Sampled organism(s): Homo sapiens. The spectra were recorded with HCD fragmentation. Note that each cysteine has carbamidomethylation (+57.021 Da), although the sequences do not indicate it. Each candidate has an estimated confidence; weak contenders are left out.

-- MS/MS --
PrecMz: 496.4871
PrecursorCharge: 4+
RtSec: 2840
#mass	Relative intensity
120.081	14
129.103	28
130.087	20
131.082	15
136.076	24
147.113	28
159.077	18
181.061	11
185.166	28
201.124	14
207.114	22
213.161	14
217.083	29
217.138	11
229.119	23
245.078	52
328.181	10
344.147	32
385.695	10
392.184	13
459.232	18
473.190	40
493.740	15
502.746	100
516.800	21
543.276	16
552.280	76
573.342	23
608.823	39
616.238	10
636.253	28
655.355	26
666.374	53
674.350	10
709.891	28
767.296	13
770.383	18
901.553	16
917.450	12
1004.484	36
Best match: DEVEYMLVSFDHENKK
Assignment confidence: 99%
Formula: C87H131N21O30S | Mass error: +5.1 ppm | Intensity explained: 76% | Bond coverage: 11 of 15 | From protein: Glutamate--cysteine ligase catalytic subunit (GCLC, P48506) | Species: Homo sapiens
Peak labels: 120.081 = immonium F; 129.103 = y1-H2O; 130.087 = y1-NH3; 136.076 = immonium Y; 147.113 = y1; 185.166 = internal LV-CO; 201.124 = internal EV-CO; 213.161 = internal LV; 217.083 = a2; 229.119 = internal EV; 245.078 = b2; 328.181 = y5 2+; 344.147 = b3; 385.695 = y6 2+; 392.184 = internal VEY; 459.232 = y7 2+; 473.190 = b4; 493.740 = y8-H2O 2+; 502.746 = y8 2+; 543.276 = y9-H2O 2+; 552.280 = y9 2+; 608.823 = y10 2+; 636.253 = b5; 655.355 = y5; 767.296 = b6; 770.383 = y6; 917.450 = y7; 1004.484 = y8